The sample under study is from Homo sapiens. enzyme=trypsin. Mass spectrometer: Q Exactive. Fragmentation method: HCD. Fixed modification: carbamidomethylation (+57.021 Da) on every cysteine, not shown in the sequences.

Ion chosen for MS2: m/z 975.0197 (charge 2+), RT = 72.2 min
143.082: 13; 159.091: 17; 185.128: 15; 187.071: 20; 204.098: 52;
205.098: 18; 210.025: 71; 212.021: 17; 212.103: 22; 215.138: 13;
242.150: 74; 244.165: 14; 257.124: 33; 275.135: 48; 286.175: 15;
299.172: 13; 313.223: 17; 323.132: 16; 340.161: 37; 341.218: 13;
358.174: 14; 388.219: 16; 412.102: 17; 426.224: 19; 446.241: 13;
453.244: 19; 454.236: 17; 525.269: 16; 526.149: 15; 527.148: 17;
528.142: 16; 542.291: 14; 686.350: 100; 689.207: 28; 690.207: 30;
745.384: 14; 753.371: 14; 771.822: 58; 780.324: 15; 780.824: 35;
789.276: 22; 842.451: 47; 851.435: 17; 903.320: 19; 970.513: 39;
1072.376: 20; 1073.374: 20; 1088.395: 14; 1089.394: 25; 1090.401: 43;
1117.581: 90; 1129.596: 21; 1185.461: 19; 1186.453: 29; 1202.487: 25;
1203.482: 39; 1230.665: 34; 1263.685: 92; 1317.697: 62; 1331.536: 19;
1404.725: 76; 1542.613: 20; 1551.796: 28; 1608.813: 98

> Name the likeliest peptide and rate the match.
GALVGFSSLFQRPPISSW
Confidence: 99%

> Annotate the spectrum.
[(159.091, "immonium W"), (185.128, "internal AL"), (205.098, "y1"), (242.150, "b3"), (313.223, "a4"), (341.218, "b4"), (686.350, "y6"), (842.451, "y7"), (970.513, "y8"), (1117.581, "y9"), (1230.665, "y10"), (1263.685, "b12"), (1317.697, "y11"), (1404.725, "y12"), (1551.796, "y13"), (1608.813, "y14")]

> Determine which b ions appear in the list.
b3, b4 and b12.

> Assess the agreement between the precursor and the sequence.
Error +2.1 ppm vs. calculated m/z 975.0176.

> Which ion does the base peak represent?
The peak at m/z 686.350 comes from y6, that is, the last 6 residues (PPISSW), charge 1+.